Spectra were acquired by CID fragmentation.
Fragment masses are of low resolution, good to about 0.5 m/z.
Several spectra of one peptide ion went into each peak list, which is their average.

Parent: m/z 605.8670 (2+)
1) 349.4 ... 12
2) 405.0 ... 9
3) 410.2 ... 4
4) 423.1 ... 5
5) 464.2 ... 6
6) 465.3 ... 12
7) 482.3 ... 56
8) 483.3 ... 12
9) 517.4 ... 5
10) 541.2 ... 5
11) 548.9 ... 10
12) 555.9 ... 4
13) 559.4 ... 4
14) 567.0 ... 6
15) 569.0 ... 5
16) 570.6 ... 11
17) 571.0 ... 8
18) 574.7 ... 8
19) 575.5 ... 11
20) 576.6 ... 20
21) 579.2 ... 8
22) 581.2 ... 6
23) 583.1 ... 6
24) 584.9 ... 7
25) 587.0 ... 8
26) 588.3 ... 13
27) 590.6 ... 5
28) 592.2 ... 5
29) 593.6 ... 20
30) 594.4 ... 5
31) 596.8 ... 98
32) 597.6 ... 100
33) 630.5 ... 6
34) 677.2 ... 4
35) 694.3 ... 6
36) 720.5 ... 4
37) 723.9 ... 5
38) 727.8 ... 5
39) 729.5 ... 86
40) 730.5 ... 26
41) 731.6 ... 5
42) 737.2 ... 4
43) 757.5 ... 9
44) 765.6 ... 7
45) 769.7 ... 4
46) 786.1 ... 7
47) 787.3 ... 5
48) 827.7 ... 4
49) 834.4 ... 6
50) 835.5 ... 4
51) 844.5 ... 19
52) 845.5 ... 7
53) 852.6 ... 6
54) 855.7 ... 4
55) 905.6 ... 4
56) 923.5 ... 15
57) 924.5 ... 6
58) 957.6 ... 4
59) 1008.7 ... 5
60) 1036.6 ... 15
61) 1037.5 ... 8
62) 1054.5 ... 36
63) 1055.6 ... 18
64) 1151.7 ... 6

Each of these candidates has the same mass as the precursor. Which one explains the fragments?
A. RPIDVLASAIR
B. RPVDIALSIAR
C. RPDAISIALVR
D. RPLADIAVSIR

Option A. b and y ions with a match: 14 for A, 9 for B, 4 for C and 7 for D.

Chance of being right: 0.99
Fragment annotation: 464.2 is b4-H2O | 465.3 is b4-NH3 | 482.3 is b4 | 483.3 is b4 M+1 | 517.4 is y5 | 596.8 is precursor-H2O^2+ | 630.5 is y6 | 729.5 is y7 | 730.5 is y7 M+1 | 765.6 is b7 | 834.4 is b8-H2O | 844.5 is y8 | 845.5 is y8 M+1 | 852.6 is b8 | 905.6 is b9-H2O | 923.5 is b9 | 924.5 is b9 M+1 | 957.6 is y9 | 1036.6 is b10 | 1054.5 is y10 | 1055.6 is y10 M+1